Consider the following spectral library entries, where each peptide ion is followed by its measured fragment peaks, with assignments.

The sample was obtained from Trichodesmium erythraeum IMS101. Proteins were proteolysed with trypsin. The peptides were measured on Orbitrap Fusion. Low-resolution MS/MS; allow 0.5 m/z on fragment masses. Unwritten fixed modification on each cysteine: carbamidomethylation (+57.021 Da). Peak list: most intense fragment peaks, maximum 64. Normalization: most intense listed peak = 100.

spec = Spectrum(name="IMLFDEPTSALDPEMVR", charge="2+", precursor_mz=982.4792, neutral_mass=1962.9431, mz_values=[136.13,169.11,175.13,185.10,216.06,217.16,233.10,245.10,246.08,263.09,284.17,286.10,358.17,376.12,392.09,398.18,476.20,487.22,489.22,490.13,520.28,523.20,571.23,574.27,588.19,593.53,596.33,604.20,610.16,631.31,632.30,633.26,673.38,683.44,694.47,714.40,746.31,839.29,846.08,857.22,859.35,860.48,881.12,888.87,930.41,957.00,977.44,1012.09,1017.53,1018.41,1041.50,1042.43,1064.17,1118.52,1195.44,1215.52,1215.96,1216.52,1217.57,1268.77,1287.62,1443.55,1459.51,1606.71], intensity_values=[4,6,5,6,4,18,3,29,5,3,6,4,8,5,8,4,4,4,5,4,3,4,4,6,4,8,3,4,4,100,20,6,3,7,6,4,10,4,6,3,3,6,4,4,5,4,7,7,7,4,11,4,5,5,5,30,4,15,6,4,3,4,9,6], ion=["","","y1","","","a2","","b2","","","","","b3","","","","","b4-18","","","","","","","","","","","","y5","y5 iso1","","","","","","y6","","","","y7","y15^2+","","","y8","","","","y9","y9 iso1","","","","y10","","y11","","","","","","","y13","y14"])
P(correct): 0.99

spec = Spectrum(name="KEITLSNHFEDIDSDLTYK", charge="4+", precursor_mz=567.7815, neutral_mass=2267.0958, mz_values=[128.87,129.18,136.13,147.14,157.08,171.17,175.16,185.17,187.11,199.12,201.17,203.12,215.12,229.07,240.16,310.18,341.17,371.20,399.20,411.20,442.04,454.25,455.19,462.22,472.27,512.15,524.31,525.27,552.27,570.28,571.78,586.20,587.40,639.34,640.31,643.26,649.28,657.72,658.22,658.70,668.40,711.35,712.32,713.31,721.28,726.30,727.28,730.30,763.37,782.29,823.26,841.34,842.32,843.40,910.31,926.42,1023.42,1041.44,1042.48,1057.38,1058.40,1142.53,1143.48,1187.52], intensity_values=[21,28,17,23,23,100,17,20,50,45,29,18,26,17,25,42,36,25,25,40,16,45,20,16,33,24,48,22,19,21,26,18,16,27,39,23,33,82,83,35,17,36,21,17,26,53,38,28,22,17,17,34,25,17,71,19,19,31,19,26,24,92,48,19], ion=["","","Imm-Y","y1","","","","","","","","","","","b2-18","y2","","b3","","y3","","b4-18","","b8^2+","b4","","y4","y4 iso1","","","","","","y5","","","","","b11^2+","","","","","","","y6","","","","","","y7","","","","","","","","","","","",""])
P(correct): 0.99

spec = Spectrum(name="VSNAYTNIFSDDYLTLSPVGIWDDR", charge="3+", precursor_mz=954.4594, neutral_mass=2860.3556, mz_values=[136.13,175.10,185.13,187.14,219.13,231.07,249.05,290.16,330.20,344.25,369.10,401.10,419.20,445.15,460.19,463.15,477.23,479.20,535.20,548.30,558.26,563.28,564.18,573.28,574.20,575.23,576.22,578.25,591.25,592.28,761.37,762.34,778.33,807.38,853.34,860.35,863.40,870.47,871.48,872.46,911.54,957.43,958.40,959.45,983.57,984.54,1044.46,1045.46,1045.93,1130.62,1131.60,1157.47,1158.54,1245.60,1246.62,1258.54,1259.54,1332.65,1333.63,1334.65,1431.71,1432.73,1546.76,1547.70], intensity_values=[16,13,7,8,10,9,12,14,10,11,8,8,7,8,7,7,13,7,8,8,7,7,8,7,7,8,8,8,13,8,25,11,9,7,7,13,9,100,62,7,10,41,31,9,16,14,35,35,8,22,15,13,8,11,12,15,10,38,50,8,9,10,8,12], ion=["Imm-Y","y1","","b2","","","","y2","","","","","","","","","","y8^2+","b5","","","","","y4-18","","","","","y4","","y6","y6 iso1","","","b15^2+","y7","b8","","","","","y8","y8 iso1","","","","y9","","","","","y10","y10 iso1","y21^2+","","y11","y11 iso1","","","","","","",""])
P(correct): 0.99

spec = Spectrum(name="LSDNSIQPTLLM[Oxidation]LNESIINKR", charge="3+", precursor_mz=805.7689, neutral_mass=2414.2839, mz_values=[173.15,175.08,183.16,201.16,233.15,299.16,302.08,312.20,317.13,385.18,386.16,404.15,412.16,417.25,423.20,425.20,454.19,472.20,482.18,499.21,517.25,530.31,542.27,575.32,712.32,730.46,731.44,774.40,797.40,797.92,798.44,821.39,829.42,829.92,830.41,830.88,838.99,839.44,839.90,852.43,852.95,853.42,853.92,859.47,884.42,884.94,885.43,885.97,946.44,973.47,974.53,1017.45,1018.42,1035.48,1050.47,1086.56,1087.51,1169.58,1170.60,1233.49,1234.65,1282.65,1283.67,1594.90], intensity_values=[34,54,34,31,28,37,43,31,42,26,50,38,26,53,31,28,30,51,39,38,54,52,36,40,28,86,45,27,41,81,40,38,87,100,83,26,33,37,38,54,77,71,37,45,36,72,74,31,27,91,69,27,27,31,74,95,63,74,68,29,48,30,42,26], ion=["a2","y1","","b2","","","","","","","","","b4-18 or y10^3+","y3","","","","","","b5-18","b5","y4","","","","y6","y6 iso1","","","","","","","y14^2+","","","","","","","","","","y7","","","","","","y8","y8 iso1","","","","y18^2+","y9","y9 iso1","","","y10","","","",""])
P(correct): 0.99